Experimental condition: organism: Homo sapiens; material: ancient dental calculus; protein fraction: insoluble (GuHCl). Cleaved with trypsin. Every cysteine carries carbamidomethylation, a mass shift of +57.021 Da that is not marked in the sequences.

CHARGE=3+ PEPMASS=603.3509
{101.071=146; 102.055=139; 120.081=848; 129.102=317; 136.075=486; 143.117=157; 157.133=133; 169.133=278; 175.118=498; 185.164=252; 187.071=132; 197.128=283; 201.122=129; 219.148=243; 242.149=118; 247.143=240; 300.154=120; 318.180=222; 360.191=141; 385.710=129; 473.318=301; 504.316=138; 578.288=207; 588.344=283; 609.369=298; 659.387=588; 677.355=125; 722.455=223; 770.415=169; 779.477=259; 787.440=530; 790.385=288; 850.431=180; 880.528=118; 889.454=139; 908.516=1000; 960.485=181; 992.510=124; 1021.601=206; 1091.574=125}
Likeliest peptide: LRPELLGEIQADVAKR
ID confidence: 0.99
Runners-up: none
Modified residues: none
Formula: C79H138N24O24
Calculated monoisotopic mass: 1807.0316 Da
Share of listed intensity explained: 50%
Bond coverage: 9 of 15
Observed mass: 1807.031 Da
Residues the ladder does not order: L1-L5, V13-K15
Peak annotations: 101.071 (immonium Q), 102.055 (immonium E), 175.118 (y1), 187.071 (GE internal), 242.149 (IQ internal), 300.154 (LGE internal), 385.710 (y7-17^2+), 473.318 (y4), 588.344 (y5), 609.369 (b5), 659.387 (y6), 722.455 (b6), 770.415 (y7-17), 779.477 (b7), 787.440 (y7), 880.528 (a8), 908.516 (b8), 1021.601 (b9)